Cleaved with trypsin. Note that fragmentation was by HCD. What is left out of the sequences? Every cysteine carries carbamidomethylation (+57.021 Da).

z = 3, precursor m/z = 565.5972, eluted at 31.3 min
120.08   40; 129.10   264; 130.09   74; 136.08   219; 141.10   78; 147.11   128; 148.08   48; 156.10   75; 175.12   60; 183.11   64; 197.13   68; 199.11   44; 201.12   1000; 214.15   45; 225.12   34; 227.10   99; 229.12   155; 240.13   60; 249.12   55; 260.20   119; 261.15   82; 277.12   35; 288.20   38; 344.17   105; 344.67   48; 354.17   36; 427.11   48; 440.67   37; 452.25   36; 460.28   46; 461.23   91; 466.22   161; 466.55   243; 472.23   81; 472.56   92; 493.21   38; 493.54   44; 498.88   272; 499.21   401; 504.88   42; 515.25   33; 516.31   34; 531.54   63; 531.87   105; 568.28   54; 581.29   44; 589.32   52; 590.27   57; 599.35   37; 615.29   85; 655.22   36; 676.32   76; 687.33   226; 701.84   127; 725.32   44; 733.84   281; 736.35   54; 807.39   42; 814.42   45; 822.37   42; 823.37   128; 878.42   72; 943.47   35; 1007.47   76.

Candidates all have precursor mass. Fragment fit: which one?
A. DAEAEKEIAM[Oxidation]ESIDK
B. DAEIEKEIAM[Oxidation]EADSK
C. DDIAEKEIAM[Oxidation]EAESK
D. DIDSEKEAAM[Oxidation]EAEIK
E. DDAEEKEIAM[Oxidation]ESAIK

The peptide is DIDSEKEAAM[Oxidation]EAEIK (D). Matched b and y fragment ions: 1 for A, 1 for B, 2 for C, 12 for D and 2 for E.

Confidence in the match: secure
Fragment matches: 201.12 (a2), 733.84 (y13^2), 129.10 (y1-H2O), 229.12 (b2), 147.11 (y1), 701.84 (y13-CH4SO^2), 260.20 (y2), 676.32 (y12^2), 1007.47 (y9), 130.09 (y1-NH3), 878.42 (y8), 736.35 (y6), 568.28 (y10^2), 589.32 (y5), 460.28 (y4), 814.42 (y8-CH4SO), 725.32 (y13-NH3^2), 807.39 (y7), 943.47 (y9-CH4SO)